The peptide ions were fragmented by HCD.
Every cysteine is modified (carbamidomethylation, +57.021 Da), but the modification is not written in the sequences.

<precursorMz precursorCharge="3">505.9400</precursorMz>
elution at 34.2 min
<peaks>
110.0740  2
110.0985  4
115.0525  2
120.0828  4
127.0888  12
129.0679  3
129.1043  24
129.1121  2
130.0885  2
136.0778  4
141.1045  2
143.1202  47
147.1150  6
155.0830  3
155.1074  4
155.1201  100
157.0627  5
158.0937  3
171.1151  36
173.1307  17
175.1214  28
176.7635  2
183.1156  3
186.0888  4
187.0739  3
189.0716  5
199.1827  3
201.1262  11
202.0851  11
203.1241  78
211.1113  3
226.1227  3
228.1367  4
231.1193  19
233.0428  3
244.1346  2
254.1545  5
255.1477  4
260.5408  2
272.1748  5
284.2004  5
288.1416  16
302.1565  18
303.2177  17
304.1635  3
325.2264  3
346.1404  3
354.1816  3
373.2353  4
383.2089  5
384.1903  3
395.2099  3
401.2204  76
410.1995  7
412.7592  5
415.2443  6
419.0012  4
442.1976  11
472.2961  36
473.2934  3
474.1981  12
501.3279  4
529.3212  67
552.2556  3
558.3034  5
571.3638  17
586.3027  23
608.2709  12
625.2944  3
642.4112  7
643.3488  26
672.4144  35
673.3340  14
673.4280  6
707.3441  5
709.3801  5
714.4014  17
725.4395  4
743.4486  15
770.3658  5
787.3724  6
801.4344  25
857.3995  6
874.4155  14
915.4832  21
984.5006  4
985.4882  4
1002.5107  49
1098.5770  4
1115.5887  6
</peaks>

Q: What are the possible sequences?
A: VMGLLSNSGQPERK [0.99]

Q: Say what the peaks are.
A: 147.1150 [y1], 303.2177 [y2], 529.3212 [y4], 714.4014 [y6], 801.4344 [y7], 915.4832 [y8], 1002.5107 [y9], 1115.5887 [y10], 558.3034 [y10^2], 643.3488 [y12^2], 231.1193 [b2], 288.1416 [b3], 401.2204 [b4], 129.1043 [y1-H2O], 130.0885 [y1-NH3], 984.5006 [y9-H2O], 985.4882 [y9-NH3], 1098.5770 [y10-NH3], 383.2089 [b4-H2O], 203.1241 [a2], 284.2004 [int GLL], 302.1565 [int MGL], 346.1404 [int SNSG], 415.2443 [int MGLL]

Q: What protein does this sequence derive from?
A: Ras GTPase-activating protein-binding protein 2 (G3BP2, Q9UN86), residues 94 to 107.

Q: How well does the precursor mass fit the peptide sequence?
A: The computed m/z is 505.9364; the error is therefore +7.0 ppm.

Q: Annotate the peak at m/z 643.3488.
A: mz=643.3488; ion=y12^2; description=the last 12 residues (GLLSNSGQPERK), charge 2+

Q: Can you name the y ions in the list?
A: y1, y2, y4, y6, y7, y8, y9, y10 and y12.